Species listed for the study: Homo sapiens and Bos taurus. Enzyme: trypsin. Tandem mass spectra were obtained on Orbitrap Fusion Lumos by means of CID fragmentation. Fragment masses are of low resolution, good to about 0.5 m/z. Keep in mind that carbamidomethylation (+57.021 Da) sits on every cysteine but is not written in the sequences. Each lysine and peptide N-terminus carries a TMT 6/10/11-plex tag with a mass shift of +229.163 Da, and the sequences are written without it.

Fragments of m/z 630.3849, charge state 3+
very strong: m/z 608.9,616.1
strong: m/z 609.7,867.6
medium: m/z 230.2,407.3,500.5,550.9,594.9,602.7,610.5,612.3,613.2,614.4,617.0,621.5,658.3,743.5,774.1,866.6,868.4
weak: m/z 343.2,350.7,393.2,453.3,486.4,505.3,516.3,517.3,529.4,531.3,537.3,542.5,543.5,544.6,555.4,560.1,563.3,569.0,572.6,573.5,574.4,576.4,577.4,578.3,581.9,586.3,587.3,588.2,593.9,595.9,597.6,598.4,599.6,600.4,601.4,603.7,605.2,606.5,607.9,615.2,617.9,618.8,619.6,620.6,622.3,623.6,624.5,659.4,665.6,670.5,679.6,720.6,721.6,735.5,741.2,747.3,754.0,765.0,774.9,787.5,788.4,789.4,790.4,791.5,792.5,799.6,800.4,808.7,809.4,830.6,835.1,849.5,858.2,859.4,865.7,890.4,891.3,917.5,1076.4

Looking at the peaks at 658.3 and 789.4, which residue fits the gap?
They sit 131.1 apart, and that matches methionine (M) (residue mass 131.0).

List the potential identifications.
IKLWTMPISSVR, probability 99%

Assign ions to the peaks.
* 658.3 = y6
* 789.4 = y7
* 550.9 = b5²⁺
* 616.1 = b6²⁺
* 659.4 = y6 iso1
* 790.4 = y7 iso1